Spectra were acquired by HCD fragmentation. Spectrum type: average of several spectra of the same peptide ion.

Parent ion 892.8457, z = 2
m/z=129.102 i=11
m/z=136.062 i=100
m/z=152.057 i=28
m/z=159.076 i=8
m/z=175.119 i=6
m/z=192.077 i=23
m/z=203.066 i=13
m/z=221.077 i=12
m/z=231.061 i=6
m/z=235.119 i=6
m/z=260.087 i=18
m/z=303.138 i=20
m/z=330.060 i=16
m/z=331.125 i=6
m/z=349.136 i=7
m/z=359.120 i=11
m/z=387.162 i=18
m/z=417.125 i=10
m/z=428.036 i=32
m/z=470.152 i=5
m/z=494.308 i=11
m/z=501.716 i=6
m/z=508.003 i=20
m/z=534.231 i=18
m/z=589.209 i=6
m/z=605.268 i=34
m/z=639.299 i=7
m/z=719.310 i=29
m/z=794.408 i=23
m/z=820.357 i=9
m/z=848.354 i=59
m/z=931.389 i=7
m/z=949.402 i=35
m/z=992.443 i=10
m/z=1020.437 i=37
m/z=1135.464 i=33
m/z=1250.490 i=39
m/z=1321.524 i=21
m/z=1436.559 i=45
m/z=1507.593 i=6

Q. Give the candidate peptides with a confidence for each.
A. {"RDDFANETADDADAGDS": "99%"}

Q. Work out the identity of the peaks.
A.
221.077: y2
349.136: y4
387.162: b3
534.231: b4
605.268: b5
719.310: b6
848.354: b7
949.402: b8
1020.437: b9
1135.464: b10
1250.490: b11
1321.524: b12
1436.559: b13
1507.593: b14
203.066: y2-H2O
260.087: y3-H2O
331.125: y4-H2O
931.389: b8-H2O
501.716: b9-H2O 2+
820.357: a7
992.443: a9
231.061: internal-DD
359.120: internal-DAGD
417.125: internal-DDAD

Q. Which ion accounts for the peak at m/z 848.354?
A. m/z 848.354 corresponds to b7, i.e. the first 7 residues (RDDFANE), charge 1+.

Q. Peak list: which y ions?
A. y2 and y4.